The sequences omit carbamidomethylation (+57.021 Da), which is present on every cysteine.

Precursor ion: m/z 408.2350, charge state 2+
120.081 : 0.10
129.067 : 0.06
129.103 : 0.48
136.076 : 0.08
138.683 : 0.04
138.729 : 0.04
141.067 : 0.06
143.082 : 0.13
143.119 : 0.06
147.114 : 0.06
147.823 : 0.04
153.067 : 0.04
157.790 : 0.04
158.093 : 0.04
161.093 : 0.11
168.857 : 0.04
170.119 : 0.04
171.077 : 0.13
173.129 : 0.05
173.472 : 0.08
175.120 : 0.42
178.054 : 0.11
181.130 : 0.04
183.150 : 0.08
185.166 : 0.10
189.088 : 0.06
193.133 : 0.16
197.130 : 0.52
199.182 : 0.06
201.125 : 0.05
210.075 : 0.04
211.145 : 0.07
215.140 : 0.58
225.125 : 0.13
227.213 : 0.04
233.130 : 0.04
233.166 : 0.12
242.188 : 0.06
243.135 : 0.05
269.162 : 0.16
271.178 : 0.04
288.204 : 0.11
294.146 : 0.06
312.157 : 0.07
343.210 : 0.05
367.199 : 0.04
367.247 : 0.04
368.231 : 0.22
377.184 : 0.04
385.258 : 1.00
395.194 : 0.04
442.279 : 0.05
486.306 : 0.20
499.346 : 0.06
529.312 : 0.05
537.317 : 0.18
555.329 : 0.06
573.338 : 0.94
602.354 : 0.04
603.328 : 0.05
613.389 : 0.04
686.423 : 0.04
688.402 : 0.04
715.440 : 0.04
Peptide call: ELSTPLR 99%
Calculated monoisotopic mass: 814.4549 Da
Bond coverage: 6 of 6
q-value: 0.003
Protein match: Formate--tetrahydrofolate ligase (ftsH, Q1PUK7)
Protein positions: 468-474
Organism: Kuenenia stuttgartiensis
Specificity: one end was not made by the enzyme
Order not shown by the fragments: none
Fragment annotation: [(158.093, "y1-NH3"), (161.093, "int. ST-CO"), (171.077, "int. ST-H2O"), (173.129, "int. LS-CO"), (175.120, "y1"), (183.150, "int. PL-CO"), (189.088, "int. ST"), (201.125, "int. LS"), (211.145, "int. PL"), (215.140, "a2"), (225.125, "b2-H2O"), (243.135, "b2"), (271.178, "y2-NH3"), (288.204, "y2"), (312.157, "b3-H2O"), (367.247, "y3-H2O"), (368.231, "y3-NH3"), (385.258, "y3"), (486.306, "y4"), (555.329, "y5-H2O"), (573.338, "y5"), (686.423, "y6")]

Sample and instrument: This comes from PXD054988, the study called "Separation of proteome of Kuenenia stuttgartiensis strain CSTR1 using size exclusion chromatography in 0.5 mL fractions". The origin of the sample is Candidatus Kuenenia stuttgartensis. Conditions of this sample: run type: fraction series; strain: CSTR1; material: cell extract; extract: size exclusion fraction F4 (0.5 mL); fraction: F4. Proteins were subjected to digestion with trypsin. How were the spectra acquired? On Orbitrap Fusion, using HCD.